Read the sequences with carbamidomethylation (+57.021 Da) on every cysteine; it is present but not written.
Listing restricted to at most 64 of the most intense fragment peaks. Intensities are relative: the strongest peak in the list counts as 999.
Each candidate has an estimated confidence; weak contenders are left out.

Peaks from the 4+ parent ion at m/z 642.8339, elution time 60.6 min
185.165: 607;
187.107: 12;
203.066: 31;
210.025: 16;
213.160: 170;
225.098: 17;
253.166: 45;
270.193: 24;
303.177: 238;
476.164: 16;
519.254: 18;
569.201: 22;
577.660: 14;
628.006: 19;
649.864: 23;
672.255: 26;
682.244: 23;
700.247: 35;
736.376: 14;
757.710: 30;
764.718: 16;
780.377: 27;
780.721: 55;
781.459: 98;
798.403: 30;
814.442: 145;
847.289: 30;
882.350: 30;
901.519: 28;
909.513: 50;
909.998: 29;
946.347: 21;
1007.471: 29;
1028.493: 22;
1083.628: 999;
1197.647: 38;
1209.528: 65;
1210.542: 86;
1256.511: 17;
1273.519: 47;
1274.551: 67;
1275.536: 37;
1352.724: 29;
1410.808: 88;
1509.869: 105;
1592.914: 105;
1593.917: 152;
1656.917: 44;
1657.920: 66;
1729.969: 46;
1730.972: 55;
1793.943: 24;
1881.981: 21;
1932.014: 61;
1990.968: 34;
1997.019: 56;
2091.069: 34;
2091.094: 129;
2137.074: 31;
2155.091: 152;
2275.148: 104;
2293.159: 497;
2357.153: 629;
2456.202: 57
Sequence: LVSDGTDSHM(+15.99)VLVDLRPLSVDGAR
Conf.: 90%
Modified residues: oxidation on M10
Calculated mass: 2567.3014 Da
Matched intensity: 50%
Bonds covered: 7 of 23
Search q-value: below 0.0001
Measured neutral mass: 2567.306 Da
Order not fixed by the main ion series: L1-V2, S3-H9, L12-D14, L15-R16, P17-D21, G22-R24
Identified fragments:
185.17  a2
187.11  internal VS
203.07  internal SD
213.16  b2
225.10  internal SH
270.19  internal LR
303.18  y3
814.44  y8
1083.63  y10
1410.81  y13
1509.87  y14
1592.91  y15-CH4SO
1593.92  y15-CH4SO M+1
1656.92  y15
1657.92  y15 M+1
1729.97  y16-CH4SO
1730.97  y16-CH4SO M+1
2137.07  y20-NH3

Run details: The sample originates from Sordaria macrospora. Conditions of this sample: strain: R19027 (wild type); genotype: wild type; genome: PRJNA391581; material: mycelium; time: 7 days; medium: BMM liquid medium; method: trypsin digestion, pH 8. Enzymatic digestion was performed using trypsin.